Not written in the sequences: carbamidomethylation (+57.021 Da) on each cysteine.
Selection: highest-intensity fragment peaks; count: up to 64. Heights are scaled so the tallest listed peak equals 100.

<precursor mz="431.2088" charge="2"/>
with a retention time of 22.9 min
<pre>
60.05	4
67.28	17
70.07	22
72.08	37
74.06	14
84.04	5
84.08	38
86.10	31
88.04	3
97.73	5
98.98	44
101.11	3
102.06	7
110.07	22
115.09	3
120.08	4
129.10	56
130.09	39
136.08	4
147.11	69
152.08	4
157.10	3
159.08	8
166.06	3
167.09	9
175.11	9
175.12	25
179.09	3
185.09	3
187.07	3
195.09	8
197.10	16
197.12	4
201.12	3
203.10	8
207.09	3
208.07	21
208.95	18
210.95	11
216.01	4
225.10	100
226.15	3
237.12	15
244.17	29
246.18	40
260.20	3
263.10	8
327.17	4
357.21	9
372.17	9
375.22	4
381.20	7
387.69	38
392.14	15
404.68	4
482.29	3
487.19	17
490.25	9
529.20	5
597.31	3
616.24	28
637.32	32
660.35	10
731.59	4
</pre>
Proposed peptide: SHFDEVK, 99%
Modified residues: none
Chemical formula: C38H56N10O13
Explained intensity: 62%
Bond coverage: 6 of 6
Organism: Homo sapiens
Measured neutral mass: 860.403 Da
Residues whose order the peaks leave open: none
Peak assignments:
<pre>
60.05	4 a1
67.28	17 none
70.07	22 none
72.08	37 Imm-V
74.06	14 none
84.04	5 Imm-E-H2O
84.08	38 Imm-K-NH3
86.10	31 none
88.04	3 Imm-D
97.73	5 none
98.98	44 none
101.11	3 Imm-K
102.06	7 Imm-E
110.07	22 Imm-H
115.09	3 none
120.08	4 Imm-F
129.10	56 y1-H2O
130.09	39 y1-NH3
136.08	4 none
147.11	69 y1
152.08	4 none
157.10	3 none
159.08	8 none
166.06	3 none
167.09	9 none
175.11	9 none
175.12	25 none
179.09	3 none
185.09	3 none
187.07	3 none
195.09	8 none
197.10	16 a2
197.12	4 none
201.12	3 none
203.10	8 none
207.09	3 b2-H2O
208.07	21 none
208.95	18 none
210.95	11 none
216.01	4 none
225.10	100 b2
226.15	3 none
237.12	15 none
244.17	29 none
246.18	40 y2
260.20	3 none
263.10	8 int FD
327.17	4 none
357.21	9 y3-H2O
372.17	9 b3
375.22	4 y3
381.20	7 none
387.69	38 y6++
392.14	15 int FDE
404.68	4 none
482.29	3 none
487.19	17 b4
490.25	9 y4
529.20	5 none
597.31	3 none
616.24	28 b5
637.32	32 y5
660.35	10 none
731.59	4 none
</pre>

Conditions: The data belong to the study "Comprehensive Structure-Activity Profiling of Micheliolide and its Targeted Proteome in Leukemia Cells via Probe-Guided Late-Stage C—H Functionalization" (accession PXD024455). The analysed material came from Homo sapiens. Recorded for this sample: strain: M9-ENL1; material: cell lysate; extract: neutravidin pull-down with biotinylated micheliolide probe. Peptides were produced with trypsin as the protease. Acquisition: HCD on Q Exactive Plus.